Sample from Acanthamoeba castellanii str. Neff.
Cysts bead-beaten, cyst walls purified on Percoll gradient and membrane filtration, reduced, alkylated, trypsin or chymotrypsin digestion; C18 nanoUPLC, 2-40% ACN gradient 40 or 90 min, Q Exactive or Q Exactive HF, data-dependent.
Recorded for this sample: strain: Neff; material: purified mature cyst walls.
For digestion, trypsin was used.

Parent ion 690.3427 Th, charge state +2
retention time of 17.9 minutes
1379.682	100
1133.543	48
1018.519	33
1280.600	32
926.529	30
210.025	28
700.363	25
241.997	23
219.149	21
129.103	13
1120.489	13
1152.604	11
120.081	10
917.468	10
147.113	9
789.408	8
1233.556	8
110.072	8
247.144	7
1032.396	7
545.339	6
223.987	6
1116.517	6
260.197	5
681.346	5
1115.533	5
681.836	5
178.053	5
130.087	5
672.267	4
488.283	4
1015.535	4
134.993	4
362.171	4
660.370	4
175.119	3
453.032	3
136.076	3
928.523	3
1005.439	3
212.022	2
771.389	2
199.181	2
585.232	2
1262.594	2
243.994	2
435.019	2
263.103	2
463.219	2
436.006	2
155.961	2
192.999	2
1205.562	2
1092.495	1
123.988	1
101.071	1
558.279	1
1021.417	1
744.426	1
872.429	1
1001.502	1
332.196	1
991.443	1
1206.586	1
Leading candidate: VFDTQEDREIK - confident, 99%
Modified residues: none; Monoisotopic mass: 1378.6729 Da; Error: -1.5 ppm; Intensity explained: 63%; Cleavages seen: 10 of 10; Neutral mass: 1378.671 Da; Order not shown by the fragments: none
Interpreted peaks:
1379.682	100 "prec"
1133.543	48 "y9"
1018.519	33 "y8"
1280.600	32 "y10"
926.529	30 "?"
210.025	28 "?"
700.363	25 "?"
241.997	23 "?"
219.149	21 "a2"
129.103	13 "y1-H2O"
1120.489	13 "b9"
1152.604	11 "?"
120.081	10 "imm F"
917.468	10 "y7"
147.113	9 "y1"
789.408	8 "y6"
1233.556	8 "?"
110.072	8 "?"
247.144	7 "b2"
1032.396	7 "?"
545.339	6 "y4"
223.987	6 "?"
1116.517	6 "y9-NH3"
260.197	5 "y2"
681.346	5 "prec-H2O 2+"
1115.533	5 "y9-H2O"
681.836	5 "prec-NH3 2+"
178.053	5 "?"
130.087	5 "y1-NH3"
672.267	4 "?"
488.283	4 "?"
1015.535	4 "?"
134.993	4 "?"
362.171	4 "b3"
660.370	4 "y5"
175.119	3 "?"
453.032	3 "?"
136.076	3 "?"
928.523	3 "?"
1005.439	3 "?"
212.022	2 "?"
771.389	2 "y6-H2O"
199.181	2 "?"
585.232	2 "?"
1262.594	2 "y10-H2O"
243.994	2 "?"
435.019	2 "?"
263.103	2 "FD internal"
463.219	2 "b4"
436.006	2 "?"
155.961	2 "?"
192.999	2 "?"
1205.562	2 "?"
1092.495	1 "a9"
123.988	1 "?"
101.071	1 "imm Q"
558.279	1 "?"
1021.417	1 "?"
744.426	1 "?"
872.429	1 "?"
1001.502	1 "?"
332.196	1 "?"
991.443	1 "b8"
1206.586	1 "?"